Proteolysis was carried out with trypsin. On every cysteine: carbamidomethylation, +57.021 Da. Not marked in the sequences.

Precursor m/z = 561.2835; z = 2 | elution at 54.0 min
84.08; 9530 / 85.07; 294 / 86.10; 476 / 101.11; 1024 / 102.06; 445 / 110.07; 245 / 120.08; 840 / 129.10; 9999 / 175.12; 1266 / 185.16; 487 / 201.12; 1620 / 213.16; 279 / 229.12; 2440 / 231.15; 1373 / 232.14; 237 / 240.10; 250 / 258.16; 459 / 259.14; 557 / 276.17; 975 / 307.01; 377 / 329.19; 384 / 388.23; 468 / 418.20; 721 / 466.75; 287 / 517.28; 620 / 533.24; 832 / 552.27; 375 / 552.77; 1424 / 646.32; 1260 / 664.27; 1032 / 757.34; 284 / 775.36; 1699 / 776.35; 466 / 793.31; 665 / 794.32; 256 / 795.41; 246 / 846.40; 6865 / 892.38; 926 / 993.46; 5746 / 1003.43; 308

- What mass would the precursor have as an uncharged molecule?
  M = (m/z − 1.00728) × 2 = 1120.552 Da.

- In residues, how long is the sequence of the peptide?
  It contains 9 residues.

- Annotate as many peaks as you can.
  y1+ = 175.12, y3+ = 388.23, y4+ = 517.28, y4++ = 259.14, y5+ = 646.32, y6+ = 775.36, y7+ = 846.40, y8+ = 993.46, b2+ = 276.17, b2-H2O+ = 258.16, a1+ = 101.11, precursor-H2O++ = 552.27, precursor-NH3++ = 552.77, Imm-K-NH3 = 84.08, Imm-E = 102.06, Imm-F = 120.08

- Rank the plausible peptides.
  - KFAEEENVR 0.99

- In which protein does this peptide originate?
  Glutamine synthetase (glnA, P0A040), residues 13 to 21; the same sequence is also encoded elsewhere (other genes: 5).